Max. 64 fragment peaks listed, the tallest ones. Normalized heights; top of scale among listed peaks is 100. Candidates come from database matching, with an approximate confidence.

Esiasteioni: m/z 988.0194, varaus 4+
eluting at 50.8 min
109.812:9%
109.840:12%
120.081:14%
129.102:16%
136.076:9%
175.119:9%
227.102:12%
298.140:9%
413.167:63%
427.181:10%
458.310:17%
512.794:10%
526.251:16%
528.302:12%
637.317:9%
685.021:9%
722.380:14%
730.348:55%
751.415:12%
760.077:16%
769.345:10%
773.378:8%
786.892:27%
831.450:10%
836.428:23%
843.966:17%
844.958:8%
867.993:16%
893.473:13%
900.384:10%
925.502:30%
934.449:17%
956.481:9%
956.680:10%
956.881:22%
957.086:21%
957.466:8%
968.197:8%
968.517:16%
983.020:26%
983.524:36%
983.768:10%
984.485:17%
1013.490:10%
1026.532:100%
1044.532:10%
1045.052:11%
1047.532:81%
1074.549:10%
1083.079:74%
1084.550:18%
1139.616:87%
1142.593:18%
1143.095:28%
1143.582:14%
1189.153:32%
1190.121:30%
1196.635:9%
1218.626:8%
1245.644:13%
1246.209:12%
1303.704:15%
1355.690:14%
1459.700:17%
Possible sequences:
1) FLERVDACLPEADLVLLSDYGKGLFEGRTAPDVIAR (high)
Modifications: none | Elemental formula: C177H282N46O54S | Calculated mass: 3948.0455 Da | Precursor error: +0.8 ppm | Intensity explained: 66% | Bonds covered: 16 of 35 | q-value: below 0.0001 | From protein: Bifunctional protein HldE (hldE, B2UNE1) | Protein positions: 138-173 | Protein's organism: Akkermansia muciniphila | Precursor neutral mass: 3948.048 Da
Peaks accounted for:
120.08: imm F
136.08: imm Y
175.12: y1
227.10: internal PE
298.14: internal PEA
413.17: internal PEAD
458.31: y4
526.25: internal PEADL
528.30: y10(2+)
637.32: b11(2+)
722.38: y20(3+)
730.35: b13(2+)
751.42: y14(2+)
760.08: y21(3+)
786.89: b14(2+)
831.45: b7
836.43: b15(2+)
843.97: y16(2+)
925.50: y17(2+)
934.45: b8
968.20: y27(3+)
983.02: y18(2+)
983.52: p-18(4+)
983.77: p-17(4+)
1026.53: y19(2+)
1047.53: b9
1074.55: y20-17(2+)
1083.08: y20(2+)
1139.62: y21(2+)
1189.15: y22(2+)
1459.70: b13

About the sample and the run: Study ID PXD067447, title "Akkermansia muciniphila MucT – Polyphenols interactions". The sample was sourced from Akkermansia muciniphila ATCC BAA-835. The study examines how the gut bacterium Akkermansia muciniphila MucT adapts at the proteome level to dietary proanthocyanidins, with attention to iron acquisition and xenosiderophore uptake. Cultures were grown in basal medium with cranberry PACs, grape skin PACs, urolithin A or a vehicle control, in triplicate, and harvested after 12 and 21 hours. Conditions of this sample: strain: MucT (ATCC BAA-835); material: cells; medium: basal medium; treatment: vehicle control; time: 21 h. The protease used was trypsin. The instrument in this experiment was Orbitrap Exploris 480; ions were fragmented by HCD.